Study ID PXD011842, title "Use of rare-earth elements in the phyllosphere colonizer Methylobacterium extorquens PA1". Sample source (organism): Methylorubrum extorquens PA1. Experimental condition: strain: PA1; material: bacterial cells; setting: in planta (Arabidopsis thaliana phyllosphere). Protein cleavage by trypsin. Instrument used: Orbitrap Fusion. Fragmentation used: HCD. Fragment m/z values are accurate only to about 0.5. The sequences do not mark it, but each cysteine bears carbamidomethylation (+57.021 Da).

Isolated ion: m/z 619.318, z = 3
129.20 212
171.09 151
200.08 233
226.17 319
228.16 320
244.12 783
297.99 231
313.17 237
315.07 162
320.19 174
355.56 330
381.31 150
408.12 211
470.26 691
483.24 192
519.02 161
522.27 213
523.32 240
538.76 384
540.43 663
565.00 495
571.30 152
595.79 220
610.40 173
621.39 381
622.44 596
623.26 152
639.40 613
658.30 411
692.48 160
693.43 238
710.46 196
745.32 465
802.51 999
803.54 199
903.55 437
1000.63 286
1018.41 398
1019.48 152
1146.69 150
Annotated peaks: 244.12 y2, 470.26 y4, 571.30 y5, 658.30 y6, 745.32 y7, 802.51 y8, 903.55 y9, 1018.41 y10, 200.08 b2, 313.17 b3, 540.43 b5, 639.40 b6, 320.19 b6 2+, 710.46 b7, 226.17 y2-H2O, 522.27 b5-H2O, 523.32 b5-NH3, 621.39 b6-H2O, 692.48 b7-H2O, 693.43 b7-NH3, 519.02 b10-H2O 2+, 803.54 y8 M+1, 1019.48 y10 M+1
Hits:
- QALLNVAQDTGSSTPEPK (prob. 0.99)
PTMs: none
Formula: C78H130N22O30
Share of listed intensity explained: 66%
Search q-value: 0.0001
Protein match: Homospermidine synthase (BK022_15140, A0A1S1P7Z3)
Residues: 177-194
Protein's organism: Methylorubrum extorquens
Measured neutral mass: 1854.932 Da